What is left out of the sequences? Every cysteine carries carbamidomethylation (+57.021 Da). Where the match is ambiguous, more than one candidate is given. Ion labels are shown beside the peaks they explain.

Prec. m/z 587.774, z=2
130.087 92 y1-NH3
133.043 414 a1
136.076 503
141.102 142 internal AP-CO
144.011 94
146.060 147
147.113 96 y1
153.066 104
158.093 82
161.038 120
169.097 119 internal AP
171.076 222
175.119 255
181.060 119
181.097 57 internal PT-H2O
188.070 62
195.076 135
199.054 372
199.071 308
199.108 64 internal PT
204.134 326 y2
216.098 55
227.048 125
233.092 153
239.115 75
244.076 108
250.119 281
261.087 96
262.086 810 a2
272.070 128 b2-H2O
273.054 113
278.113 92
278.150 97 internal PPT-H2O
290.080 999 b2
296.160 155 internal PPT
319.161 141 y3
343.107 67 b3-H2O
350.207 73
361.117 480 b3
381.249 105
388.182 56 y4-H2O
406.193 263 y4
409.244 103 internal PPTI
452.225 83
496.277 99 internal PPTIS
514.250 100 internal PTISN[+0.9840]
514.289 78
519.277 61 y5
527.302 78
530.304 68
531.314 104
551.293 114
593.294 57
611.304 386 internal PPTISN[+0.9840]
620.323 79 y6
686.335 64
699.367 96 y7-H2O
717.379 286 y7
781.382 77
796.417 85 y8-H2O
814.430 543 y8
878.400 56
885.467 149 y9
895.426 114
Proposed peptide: CEAPPTISN[+0.9840]GK (99%)
Elemental formula: C48H79N13O19S; Monoisotopic mass: 1173.5336 Da; Explained intensity: 58%; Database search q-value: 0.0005; Source protein: Complement component 4 binding protein alpha (C4BPA, A0A3Q2HVB6); Neutral mass: 1173.533 Da; Order not fixed by the main ion series: C1-E2

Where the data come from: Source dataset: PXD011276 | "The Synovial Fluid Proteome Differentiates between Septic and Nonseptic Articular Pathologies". The analysed material came from Equus caballus. Conditions of this sample: material: synovial fluid; health: healthy; collection: post mortem, abattoir; extract: ProteoMiner low-abundance protein enrichment, on-bead tryptic digest. Peptides were produced with trypsin as the protease. Spectra from Q Exactive.